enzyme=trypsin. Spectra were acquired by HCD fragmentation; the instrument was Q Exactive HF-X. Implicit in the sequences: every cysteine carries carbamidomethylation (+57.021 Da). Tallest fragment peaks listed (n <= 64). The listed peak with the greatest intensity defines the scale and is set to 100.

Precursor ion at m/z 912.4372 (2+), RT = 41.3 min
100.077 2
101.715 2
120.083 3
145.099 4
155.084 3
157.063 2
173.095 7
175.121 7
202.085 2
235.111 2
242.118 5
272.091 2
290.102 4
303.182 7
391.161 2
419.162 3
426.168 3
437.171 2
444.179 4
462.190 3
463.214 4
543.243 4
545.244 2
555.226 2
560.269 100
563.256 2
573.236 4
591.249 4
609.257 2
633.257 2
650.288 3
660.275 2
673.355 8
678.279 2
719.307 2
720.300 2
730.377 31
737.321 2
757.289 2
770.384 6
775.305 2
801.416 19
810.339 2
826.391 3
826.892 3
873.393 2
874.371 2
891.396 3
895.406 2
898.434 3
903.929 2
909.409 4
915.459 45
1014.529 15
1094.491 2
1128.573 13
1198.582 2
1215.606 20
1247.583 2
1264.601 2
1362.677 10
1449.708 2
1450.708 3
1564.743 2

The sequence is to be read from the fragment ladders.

Precursor: m/z 912.4372; charge: 2+; neutral mass: 1822.860 Da.

y ions read from the C-terminal end; the starting point is water plus a proton (19.018):
y1 175.121: +156.103 = R
y ion 303.182: +128.061 = a mass that would fit Q, or A + G
y ion 463.214: +160.032 = C(+57.02)
y ion 560.269: +97.055 = P
y ion 673.355: +113.086 = L/I
y ion 730.377: +57.022 = G
y ion 801.416: +71.039 = A
y ion 915.459: +114.043 = N
y ion 1014.529: +99.070 = V
y ion 1128.573: +114.044 = N
y ion 1215.606: +87.033 = S
y ion 1362.677: +147.071 = F
y ion 1449.708: +87.031 = S
y ion 1564.743: +115.035 = possibly D
Taking the last y ion from MH+ leaves 259.12 = a mass that would fit K + M

The b series goes from the N-terminus, and its starting value is a proton (1.007):
b2 173.095: +172.088 = a mass that would fit A + T
b ion 462.190: +289.095 = residues not identified by this step
b ion 609.257: +147.067 = F
b ion 810.339: +201.082 = a mass that would fit N + S
b ion 909.409: +99.070 = V
b ion 1094.491: +185.082 = a mass that would fit A + N, or G + Q
b ion 1264.601: +170.110 = a mass that would fit A + V, or G + L/I

Joining the ladders at b 173.095 and y 1564.743: 87.04 = S

What the steps support is (172.088 Da)S(115.035 Da)SFSNVNAGLPC(128.061 Da)R; they leave the rest open. Read L as L or I.

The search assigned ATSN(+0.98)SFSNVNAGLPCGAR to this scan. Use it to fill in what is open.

The gap of 172.088 is AT, calculated 172.085.
The gap of 115.035 is N(+0.98), calculated 115.027.
The gap of 128.061 is GA, calculated 128.059.
Peptide mass: 1822.827 Da (calculated).

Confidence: 98%
Fragment matches: 560.269 y5 | 915.459 y9 | 730.377 y7 | 1215.606 y12 | 801.416 y8 | 1014.529 y10 | 1128.573 y11 | 1362.677 y13 | 673.355 y6 | 175.121 y1 | 173.095 b2 | 303.182 y3 | 242.118 b3-H2O | 145.099 a2 | 543.243 y5-NH3 | 909.409 b9 | 463.214 y4 | 444.179 b5-H2O | 290.102 int. SN(+0.98)S | 591.249 b6-H2O | 120.083 immonium F | 826.892 y16^2 isotope | 891.396 b9-H2O | 462.190 b5 | 826.391 y16^2 | 898.434 y9-NH3 | 1450.708 y14 isotope | 155.084 b2-H2O | 678.279 b7-H2O | 1564.743 y15 | 1449.708 y14 | 272.091 int. SN(+0.98)S-H2O | 609.257 b6 | 1198.582 y12-NH3 | 1094.491 b11 | 437.171 int. SN(+0.98)SF | 235.111 int. SF | 810.339 b8 | 1264.601 b13 | 202.085 int. SN